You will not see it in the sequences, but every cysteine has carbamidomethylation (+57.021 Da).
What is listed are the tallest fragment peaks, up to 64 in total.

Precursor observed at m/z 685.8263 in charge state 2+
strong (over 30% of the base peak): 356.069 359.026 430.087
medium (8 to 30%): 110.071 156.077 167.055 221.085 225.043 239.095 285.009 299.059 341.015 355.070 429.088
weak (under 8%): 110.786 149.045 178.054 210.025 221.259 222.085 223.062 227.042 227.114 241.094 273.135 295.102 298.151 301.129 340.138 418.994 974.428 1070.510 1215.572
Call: HYGGTTTNAAVAAH
Confidence: very likely, 90%
Other contenders: nothing close
Modifications: none
Calculated mass: 1369.6375 Da
Intensity explained: 15%
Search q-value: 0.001
Fragment matches: immonium H (110.071) | y1 (156.077) | y2 (227.114) | a2 (273.135) | y3 (298.151) | b2 (301.129) | b3-H2O (340.138) | b10 (974.428) | y12 (1070.510) | b13 (1215.572)

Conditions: enzyme=trypsin. The measurements were made on Orbitrap Fusion. Fragments with a clear isotope pattern were recalculated as singly charged ions.